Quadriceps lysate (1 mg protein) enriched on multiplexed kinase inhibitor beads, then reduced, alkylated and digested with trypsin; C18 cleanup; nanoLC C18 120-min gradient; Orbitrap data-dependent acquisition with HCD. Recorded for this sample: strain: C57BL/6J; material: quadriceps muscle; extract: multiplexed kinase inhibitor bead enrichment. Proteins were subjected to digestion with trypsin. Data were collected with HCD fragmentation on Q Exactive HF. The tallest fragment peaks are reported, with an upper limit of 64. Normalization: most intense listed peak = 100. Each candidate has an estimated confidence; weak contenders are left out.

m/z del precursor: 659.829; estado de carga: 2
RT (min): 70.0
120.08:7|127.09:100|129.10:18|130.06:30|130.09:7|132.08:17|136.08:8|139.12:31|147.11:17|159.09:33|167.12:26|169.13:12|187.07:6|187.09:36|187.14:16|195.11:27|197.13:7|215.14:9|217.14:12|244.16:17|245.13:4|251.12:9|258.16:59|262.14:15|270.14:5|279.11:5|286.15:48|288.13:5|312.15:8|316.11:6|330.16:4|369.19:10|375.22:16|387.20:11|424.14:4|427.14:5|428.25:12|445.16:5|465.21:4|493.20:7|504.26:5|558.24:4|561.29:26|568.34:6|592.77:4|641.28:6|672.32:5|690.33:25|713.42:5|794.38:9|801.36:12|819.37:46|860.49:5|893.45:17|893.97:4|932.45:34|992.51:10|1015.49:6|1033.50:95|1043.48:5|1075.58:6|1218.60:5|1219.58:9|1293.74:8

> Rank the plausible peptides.
VWTIEEGELDK
Estimated confidence: very strong

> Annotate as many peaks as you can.
129.10: y1-18
130.09: y1-17
147.11: y1
159.09: immonium W
187.07: internal EG
187.14: internal TI-28
197.13: internal TI-18
215.14: internal TI
258.16: a2
262.14: y2
286.15: b2
288.13: internal WT
316.11: internal EEG
369.19: b3-18
375.22: y3
387.20: b3
445.16: internal EEGE
504.26: y4
561.29: y5
672.32: y6-18
690.33: y6
801.36: y7-18
819.37: y7
932.45: y8
1015.49: y9-18
1033.50: y9
1219.58: y10
Apparently also in the isolation window: IMNTFSVVPSPK (2+), giving y2 244.16, b2 245.13, y4 428.25, y7 713.42, y8 860.49, y10 1075.58